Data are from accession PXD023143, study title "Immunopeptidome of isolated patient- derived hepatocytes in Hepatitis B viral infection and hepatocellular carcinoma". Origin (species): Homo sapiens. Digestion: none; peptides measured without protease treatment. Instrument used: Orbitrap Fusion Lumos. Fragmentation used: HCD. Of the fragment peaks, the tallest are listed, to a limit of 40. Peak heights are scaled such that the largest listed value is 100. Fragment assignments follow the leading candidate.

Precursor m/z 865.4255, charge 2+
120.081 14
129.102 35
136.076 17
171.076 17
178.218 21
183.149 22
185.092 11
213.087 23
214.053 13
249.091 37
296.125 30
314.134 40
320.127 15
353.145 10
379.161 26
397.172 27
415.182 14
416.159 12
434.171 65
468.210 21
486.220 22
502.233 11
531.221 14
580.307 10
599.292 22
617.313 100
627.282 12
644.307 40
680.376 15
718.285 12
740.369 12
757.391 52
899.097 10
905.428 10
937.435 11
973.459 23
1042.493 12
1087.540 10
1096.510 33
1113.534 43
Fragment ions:
* 617.313 = y6
* 973.459 = y11
* 249.091 = b2
* 320.127 = b3
* 434.171 = b4
* 531.221 = b5
* 644.307 = b6
* 757.391 = b7
* 1042.493 = b11
* 1113.534 = b12
* 185.092 = b2-CH4SO
* 416.159 = b4-H2O
* 580.307 = b6-CH4SO
* 627.282 = b6-NH3
* 740.369 = b7-NH3
* 1096.510 = b12-NH3
* 213.087 = internal PD
* 296.125 = internal PDT-H2O
* 314.134 = internal PDT
* 415.182 = internal PDTT
* 486.220 = internal PDTTA
Interpretation: TM[+15.9949]ANPIIGNGGAPDTTAL 90%
Formula: C72H120N20O27S | Calculated monoisotopic mass: 1728.8353 Da | Mass error: +0.7 ppm | Share of listed intensity explained: 66% | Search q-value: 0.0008 | Measured neutral mass: 1728.836 Da | Residues whose order the peaks leave open: T1-M2, G8-G11, P13-L18